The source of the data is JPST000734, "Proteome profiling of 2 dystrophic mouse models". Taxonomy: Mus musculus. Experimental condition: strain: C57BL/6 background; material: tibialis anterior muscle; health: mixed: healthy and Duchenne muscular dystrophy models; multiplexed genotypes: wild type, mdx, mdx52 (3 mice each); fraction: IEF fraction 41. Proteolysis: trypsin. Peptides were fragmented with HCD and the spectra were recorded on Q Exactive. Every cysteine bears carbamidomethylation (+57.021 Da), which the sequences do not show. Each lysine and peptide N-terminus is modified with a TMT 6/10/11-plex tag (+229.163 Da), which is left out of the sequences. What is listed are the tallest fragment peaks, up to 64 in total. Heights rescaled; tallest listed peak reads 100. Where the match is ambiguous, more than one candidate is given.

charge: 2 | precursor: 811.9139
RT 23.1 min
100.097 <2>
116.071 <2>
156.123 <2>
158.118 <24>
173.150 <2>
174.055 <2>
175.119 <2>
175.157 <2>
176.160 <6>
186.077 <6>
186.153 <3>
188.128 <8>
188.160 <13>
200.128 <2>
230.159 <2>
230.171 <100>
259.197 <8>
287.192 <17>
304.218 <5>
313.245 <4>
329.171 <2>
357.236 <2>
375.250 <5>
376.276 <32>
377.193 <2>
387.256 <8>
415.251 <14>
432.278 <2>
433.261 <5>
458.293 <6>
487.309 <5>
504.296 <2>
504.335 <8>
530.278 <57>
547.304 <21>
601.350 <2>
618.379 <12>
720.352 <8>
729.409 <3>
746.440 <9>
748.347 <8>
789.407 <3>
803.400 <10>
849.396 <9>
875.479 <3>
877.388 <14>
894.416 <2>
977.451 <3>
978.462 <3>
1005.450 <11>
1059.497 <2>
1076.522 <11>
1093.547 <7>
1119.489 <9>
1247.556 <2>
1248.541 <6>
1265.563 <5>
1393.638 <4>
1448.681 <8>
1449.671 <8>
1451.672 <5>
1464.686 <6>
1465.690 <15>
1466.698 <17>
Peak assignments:
- 376.276: y1
- 504.335: y2
- 618.379: y3
- 746.440: y4
- 875.479: y5
- 1093.547: y6
- 287.192: b1
- 415.251: b2
- 530.278: b3
- 748.347: b4
- 877.388: b5
- 1005.450: b6
- 1119.489: b7
- 1247.556: b8
- 487.309: y2-NH3
- 601.350: y3-NH3
- 729.409: y4-NH3
- 1076.522: y6-NH3
- 259.197: a1
- 387.256: a2
- 720.352: a4
- 849.396: a5
- 977.451: a6
- 803.400: precursor-NH3²⁺
- 230.171: whole tag
- 978.462: a6+i
Rank 1: GQDW[+31.9898]EQNQK [probable]
Modified residues: dioxidation on W4; Molecular formula: C63[13C]8H109N17[15N]2O24; Calculated monoisotopic mass: 1621.8102 Da; Mass error: +1.9 ppm; Share of listed intensity explained: 63%; Bond coverage: 8 of 8; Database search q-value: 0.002; Observed mass: 1621.813 Da; Order not shown by the fragments: none